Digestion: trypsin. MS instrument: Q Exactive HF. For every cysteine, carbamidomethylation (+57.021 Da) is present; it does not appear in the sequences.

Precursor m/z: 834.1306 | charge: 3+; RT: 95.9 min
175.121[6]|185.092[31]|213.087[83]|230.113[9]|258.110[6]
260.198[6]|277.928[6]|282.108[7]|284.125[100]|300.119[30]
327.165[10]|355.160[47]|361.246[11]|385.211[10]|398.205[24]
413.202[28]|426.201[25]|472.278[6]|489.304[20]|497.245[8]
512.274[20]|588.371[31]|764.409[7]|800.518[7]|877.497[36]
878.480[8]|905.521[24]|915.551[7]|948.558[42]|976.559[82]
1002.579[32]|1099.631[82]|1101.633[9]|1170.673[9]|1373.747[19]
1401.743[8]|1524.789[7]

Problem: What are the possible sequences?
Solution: APDGRPGIIVPDAAAPSDLVVQTLK (prob. 0.99)

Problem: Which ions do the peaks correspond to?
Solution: 260.198 = y(2), 361.246 = y(3), 489.304 = y(4), 588.371 = y(5), 800.518 = y(7), 915.551 = y(8), 1002.579 = y(9), 1099.631 = y(10), 1170.673 = y(11), 284.125 = b(3), 497.245 = b(5), 764.409 = b(8), 877.497 = b(9), 976.559 = b(10), 1401.743 = b(15), 472.278 = y(4)-NH3, 948.558 = a(10), 1373.747 = a(15), 185.092 = internal PS, 213.087 = internal PD, 230.113 = internal QT, 258.110 = internal DAA, 282.108 = internal PSD-H2O, 300.119 = internal PSD, 327.165 = internal AAPS, 355.160 = internal PDAA, 413.202 = internal PSDL, 426.201 = internal PDAAA, 512.274 = internal PSDLV